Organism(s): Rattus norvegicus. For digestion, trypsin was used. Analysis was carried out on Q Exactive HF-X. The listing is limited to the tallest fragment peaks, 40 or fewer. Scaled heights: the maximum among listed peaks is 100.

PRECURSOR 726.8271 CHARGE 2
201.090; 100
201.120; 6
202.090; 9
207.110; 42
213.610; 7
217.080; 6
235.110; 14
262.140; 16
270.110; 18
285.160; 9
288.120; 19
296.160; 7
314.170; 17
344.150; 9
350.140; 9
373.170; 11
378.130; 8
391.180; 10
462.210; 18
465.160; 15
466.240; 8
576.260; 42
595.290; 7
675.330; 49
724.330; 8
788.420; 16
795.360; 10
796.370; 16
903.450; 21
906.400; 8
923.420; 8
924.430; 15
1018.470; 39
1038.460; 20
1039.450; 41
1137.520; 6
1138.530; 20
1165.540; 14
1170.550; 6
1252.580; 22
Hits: {"AESFDDIVNAEDK": "99%"}
Modifications: none; Elemental formula: C61H93N15O26; Monoisotopic mass: 1451.6416 Da; Error: -1.4 ppm; Cleavages seen: 9 of 12; From protein: Protein disulfide-isomerase A3 (Pdia3, P11598); Species: Rattus norvegicus; Observed mass: 1451.640 Da; Cleavage: one end was not made by the enzyme; Order not fixed by the main ion series: A1-E2, N9-A10, D12-K13
Fragment matches: 201.090 (b2); 235.110 (internal SF); 262.140 (y2); 270.110 (b3-H2O); 288.120 (b3); 373.170 (y3-H2O); 378.130 (internal FDD); 391.180 (y3); 465.160 (internal SFDD); 576.260 (y5); 675.330 (y6); 788.420 (y7); 903.450 (y8); 1018.470 (y9); 1165.540 (y10); 1252.580 (y11)